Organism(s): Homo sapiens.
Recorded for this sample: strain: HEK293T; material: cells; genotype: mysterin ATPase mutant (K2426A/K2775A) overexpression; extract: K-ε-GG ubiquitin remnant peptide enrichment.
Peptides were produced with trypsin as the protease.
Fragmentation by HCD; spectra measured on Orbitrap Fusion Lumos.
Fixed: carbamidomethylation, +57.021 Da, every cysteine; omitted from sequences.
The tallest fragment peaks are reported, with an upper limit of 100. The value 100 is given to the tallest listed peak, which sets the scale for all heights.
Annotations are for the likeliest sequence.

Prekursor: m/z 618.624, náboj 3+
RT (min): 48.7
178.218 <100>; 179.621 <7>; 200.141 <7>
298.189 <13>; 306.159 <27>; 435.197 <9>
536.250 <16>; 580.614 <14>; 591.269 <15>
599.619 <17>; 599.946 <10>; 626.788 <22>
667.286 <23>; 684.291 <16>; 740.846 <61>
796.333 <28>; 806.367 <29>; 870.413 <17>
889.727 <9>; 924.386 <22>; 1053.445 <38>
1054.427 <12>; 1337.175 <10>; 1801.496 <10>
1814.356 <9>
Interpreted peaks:
* 306.159 = y2 +MR
* 435.197 = y3 +E
* 536.250 = y4 +T
* 667.286 = y5 +M
* 796.333 = y6 +E
* 924.386 = y7 +Q
* 1053.445 = y8 +E
* 591.269 = y9(2+) +K
* 626.788 = y10(2+) +A
* 684.291 = y11(2+) +D
* 740.846 = y12(2+) +L
* 806.367 = y13(2+) +M
* 200.141 = int. AK
Leading candidate: K(+114.04)MLDAKEQEMTEMR, probability 99%
Modified residues: a diglycine remnant of ubiquitin on K1; Calculated mass: 1852.8481 Da; Intensity explained: 58%; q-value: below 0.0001; Source protein: Lamin-B2 (LMNB2, Q03252); Taxon: Homo sapiens; Measured neutral mass: 1852.850 Da; Order taken from the database: M13-R14